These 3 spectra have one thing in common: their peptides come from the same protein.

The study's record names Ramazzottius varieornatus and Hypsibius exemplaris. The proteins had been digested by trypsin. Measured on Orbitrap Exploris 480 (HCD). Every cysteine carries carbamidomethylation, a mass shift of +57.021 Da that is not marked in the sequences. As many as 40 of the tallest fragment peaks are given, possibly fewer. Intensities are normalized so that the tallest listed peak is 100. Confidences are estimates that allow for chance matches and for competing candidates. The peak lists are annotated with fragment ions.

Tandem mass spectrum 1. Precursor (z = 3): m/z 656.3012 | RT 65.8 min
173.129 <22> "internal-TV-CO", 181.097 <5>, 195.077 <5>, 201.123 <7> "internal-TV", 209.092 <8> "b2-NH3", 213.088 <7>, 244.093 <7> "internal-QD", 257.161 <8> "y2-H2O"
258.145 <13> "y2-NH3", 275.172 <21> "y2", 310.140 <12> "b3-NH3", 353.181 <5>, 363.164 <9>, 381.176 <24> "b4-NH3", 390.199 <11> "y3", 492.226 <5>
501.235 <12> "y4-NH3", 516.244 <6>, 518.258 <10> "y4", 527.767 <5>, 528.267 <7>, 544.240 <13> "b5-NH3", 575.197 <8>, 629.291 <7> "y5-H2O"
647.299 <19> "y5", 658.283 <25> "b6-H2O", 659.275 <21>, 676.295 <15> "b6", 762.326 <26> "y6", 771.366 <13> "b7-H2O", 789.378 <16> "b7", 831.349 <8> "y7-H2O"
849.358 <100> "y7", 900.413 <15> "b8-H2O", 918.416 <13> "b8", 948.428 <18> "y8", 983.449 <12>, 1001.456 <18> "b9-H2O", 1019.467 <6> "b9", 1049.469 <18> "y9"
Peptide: QPTAYDLETVSDEQDQK (prob. 0.99)

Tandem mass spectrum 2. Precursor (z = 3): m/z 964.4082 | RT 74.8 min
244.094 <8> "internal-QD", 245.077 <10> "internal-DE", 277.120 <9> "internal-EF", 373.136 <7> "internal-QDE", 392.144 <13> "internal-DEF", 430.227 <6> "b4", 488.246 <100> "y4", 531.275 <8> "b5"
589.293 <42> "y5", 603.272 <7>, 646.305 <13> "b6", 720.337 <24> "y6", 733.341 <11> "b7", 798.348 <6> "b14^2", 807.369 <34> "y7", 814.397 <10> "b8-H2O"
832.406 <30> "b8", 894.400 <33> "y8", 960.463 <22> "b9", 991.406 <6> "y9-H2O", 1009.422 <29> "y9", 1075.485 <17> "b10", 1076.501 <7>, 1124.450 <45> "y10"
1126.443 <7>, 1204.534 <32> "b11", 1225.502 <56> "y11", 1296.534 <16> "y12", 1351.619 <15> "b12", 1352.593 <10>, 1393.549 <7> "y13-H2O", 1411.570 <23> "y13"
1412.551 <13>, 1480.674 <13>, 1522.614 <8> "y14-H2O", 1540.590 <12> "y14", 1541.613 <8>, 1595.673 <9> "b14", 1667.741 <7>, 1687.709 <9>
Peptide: KTEATDSVQDEFEDATDDSSMTPSER (prob. 0.99)

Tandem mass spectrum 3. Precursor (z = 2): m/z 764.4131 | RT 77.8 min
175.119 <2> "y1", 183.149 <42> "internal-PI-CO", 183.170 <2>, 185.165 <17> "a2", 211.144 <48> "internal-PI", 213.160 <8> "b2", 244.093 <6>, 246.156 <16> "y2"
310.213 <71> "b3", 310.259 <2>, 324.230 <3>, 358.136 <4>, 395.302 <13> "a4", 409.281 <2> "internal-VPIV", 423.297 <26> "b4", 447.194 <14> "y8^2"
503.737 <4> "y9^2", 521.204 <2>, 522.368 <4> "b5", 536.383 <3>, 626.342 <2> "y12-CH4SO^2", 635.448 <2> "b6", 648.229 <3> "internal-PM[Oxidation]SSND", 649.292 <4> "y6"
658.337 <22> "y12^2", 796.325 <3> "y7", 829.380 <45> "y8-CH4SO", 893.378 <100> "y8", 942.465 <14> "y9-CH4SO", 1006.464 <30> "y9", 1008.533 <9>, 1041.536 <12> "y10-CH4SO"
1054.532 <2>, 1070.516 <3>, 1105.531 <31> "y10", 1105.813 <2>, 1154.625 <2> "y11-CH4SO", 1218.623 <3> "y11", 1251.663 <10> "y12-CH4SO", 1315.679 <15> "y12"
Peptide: LVPIVLPM[Oxidation]SSNDAR (prob. 0.99)

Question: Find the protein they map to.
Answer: Uncharacterized protein (RvY_09625-1, A0A1D1VA16, Ramazzottius varieornatus).

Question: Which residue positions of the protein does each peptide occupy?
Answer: QPTAYDLETVSDEQDQK (90-106), KTEATDSVQDEFEDATDDSSMTPSER (133-158), LVPIVLPMSSNDAR (268-281).

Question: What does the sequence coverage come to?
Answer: The coverage comes to 57 of 293 residues, or 19%.